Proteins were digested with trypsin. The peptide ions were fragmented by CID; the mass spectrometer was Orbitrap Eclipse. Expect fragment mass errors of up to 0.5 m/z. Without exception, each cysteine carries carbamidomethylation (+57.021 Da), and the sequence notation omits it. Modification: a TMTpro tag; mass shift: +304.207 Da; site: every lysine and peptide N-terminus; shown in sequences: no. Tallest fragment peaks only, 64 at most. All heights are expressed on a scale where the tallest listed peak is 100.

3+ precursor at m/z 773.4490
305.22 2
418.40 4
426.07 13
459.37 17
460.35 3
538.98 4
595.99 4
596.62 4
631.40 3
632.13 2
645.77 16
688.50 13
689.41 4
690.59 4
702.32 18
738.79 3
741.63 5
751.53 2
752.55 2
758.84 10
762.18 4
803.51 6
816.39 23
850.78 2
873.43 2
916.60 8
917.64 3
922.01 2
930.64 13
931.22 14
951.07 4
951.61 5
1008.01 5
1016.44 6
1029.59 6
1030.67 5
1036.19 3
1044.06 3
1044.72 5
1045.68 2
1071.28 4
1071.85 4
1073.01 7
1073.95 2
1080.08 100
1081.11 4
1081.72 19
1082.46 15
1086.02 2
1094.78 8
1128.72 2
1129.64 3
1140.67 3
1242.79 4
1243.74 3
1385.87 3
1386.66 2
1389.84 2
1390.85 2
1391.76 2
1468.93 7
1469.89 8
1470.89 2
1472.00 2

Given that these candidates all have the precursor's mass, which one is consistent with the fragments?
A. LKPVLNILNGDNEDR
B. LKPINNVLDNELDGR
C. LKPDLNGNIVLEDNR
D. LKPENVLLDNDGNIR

Option D. b and y ions with a match: 8 for A, 10 for B, 8 for C and 22 for D.

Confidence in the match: very high, 99%
Peak identities: 816.39 b9++ | 702.32 b7++ | 459.37 y4 | 645.77 b6++ | 688.50 y6 | 930.64 b11++ | 426.07 b2++ | 758.84 b8++ | 916.60 y8 | 1469.89 y13 isotope | 1468.93 y13 | 803.51 y7 | 1029.59 y9 | 1016.44 b13++ | 1030.67 y9 isotope | 689.41 y6 isotope | 595.99 b5++ | 1242.79 y11 | 418.40 b1 | 538.98 b4++ | 460.35 y4 isotope | 1243.74 y11 isotope | 917.64 y8 isotope | 850.78 b2 | 1128.72 y10